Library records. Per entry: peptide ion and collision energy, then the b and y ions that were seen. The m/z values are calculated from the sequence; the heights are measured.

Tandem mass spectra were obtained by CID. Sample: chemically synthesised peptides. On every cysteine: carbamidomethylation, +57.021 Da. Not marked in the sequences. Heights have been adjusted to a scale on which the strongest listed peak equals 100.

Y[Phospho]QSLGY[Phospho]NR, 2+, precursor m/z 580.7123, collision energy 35
175.119/1% "y1"; 289.162/3% "y2"; 372.096/29% "b2"; 459.128/6% "b3"; 532.192/8% "y3"; 572.212/100% "b4"; 589.213/26% "y4"; 629.233/2% "b5"
702.297/10% "y5"; 789.329/43% "y6"; 872.263/2% "b6"; 986.306/2% "b7"

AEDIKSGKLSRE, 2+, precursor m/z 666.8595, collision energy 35
201.087/6% "b2"; 316.114/24% "b3"; 391.194/7% "y3"; 429.198/10% "b4"; 452.764/16% "y8(2+)"; 504.278/13% "y4"; 509.306/46% "y9(2+)"; 557.293/8% "b5"
566.820/49% "y10(2+)"; 593.333/14% "b11(2+)"; 631.341/4% "y11(2+)"; 632.373/4% "y5"; 644.325/11% "b6"; 689.394/30% "y6"; 701.346/2% "b7"; 776.426/100% "y7"
829.441/5% "b8"; 904.521/34% "y8"; 942.525/1% "b9"; 1017.605/3% "y9"; 1132.632/3% "y10"

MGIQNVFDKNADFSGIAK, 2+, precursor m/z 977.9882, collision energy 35
302.153/4% "b3"; 331.234/2% "y3"; 388.255/8% "y4"; 430.212/7% "b4"; 475.287/14% "y5"; 544.255/7% "b5"; 574.282/2% "b10(2+)"; 583.296/2% "y11(2+)"
609.800/6% "b11(2+)"; 622.356/78% "y6"; 643.323/28% "b6"; 656.830/2% "y12(2+)"; 667.314/5% "b12(2+)"; 706.364/4% "y13(2+)"; 737.383/21% "y7"; 740.848/6% "b13(2+)"
763.386/15% "y14(2+)"; 784.364/5% "b14(2+)"; 790.392/12% "b7"; 808.420/20% "y8"; 812.875/15% "b15(2+)"; 827.415/19% "y15(2+)"; 869.417/9% "b16(2+)"; 883.957/10% "y16(2+)"
904.935/15% "b17(2+)"; 905.419/57% "b8"; 912.468/14% "y17(2+)"; 922.463/53% "y9"; 1033.514/16% "b9"; 1050.558/98% "y10"; 1147.556/14% "b10"; 1165.585/40% "y11"
1218.594/13% "b11"; 1312.653/100% "y12"; 1333.620/77% "b12"; 1411.722/21% "y13"; 1480.689/9% "b13"; 1525.765/24% "y14"; 1567.721/7% "b14"; 1624.742/4% "b15"
1653.823/2% "y15"; 1737.827/19% "b16"; 1808.864/4% "b17"

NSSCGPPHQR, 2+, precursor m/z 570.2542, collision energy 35
175.119/15% "y1"; 202.082/17% "b2"; 289.114/3% "b3"; 303.178/33% "y2"; 317.675/8% "y5(2+)"; 346.185/5% "y6(2+)"; 419.169/3% "b8(2+)"; 426.201/29% "y7(2+)"
440.236/17% "y3"; 449.145/8% "b4"; 469.717/79% "y8(2+)"; 506.166/22% "b5"; 513.233/44% "y9(2+)"; 537.289/46% "y4"; 603.219/4% "b6"; 634.342/100% "y5"
691.363/97% "y6"; 700.272/4% "b7"; 837.331/34% "b8"; 851.394/47% "y7"; 938.426/28% "y8"; 965.389/27% "b9"; 1025.458/3% "y9"

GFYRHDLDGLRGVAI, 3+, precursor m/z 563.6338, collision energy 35
203.139/5% "y2"; 205.097/2% "b2"; 331.164/5% "b5(2+)"; 343.221/1% "y7(2+)"; 388.677/36% "b6(2+)"; 400.735/2% "y8(2+)"; 445.219/39% "b7(2+)"; 457.277/3% "y9(2+)"
502.733/40% "b8(2+)"; 515.330/6% "y5"; 524.262/4% "b4"; 531.244/6% "b9(2+)"; 583.320/2% "y11(2+)"; 587.786/2% "b10(2+)"; 628.414/4% "y6"; 661.320/12% "b5"
665.836/9% "b11(2+)"; 685.436/36% "y7"; 694.347/6% "b12(2+)"; 742.902/40% "y13(2+)"; 743.881/78% "b13(2+)"; 776.347/10% "b6"; 779.400/100% "b14(2+)"; 800.462/41% "y8"
889.432/1% "b7"; 913.547/13% "y9"; 1004.458/5% "b8"; 1028.573/2% "y10"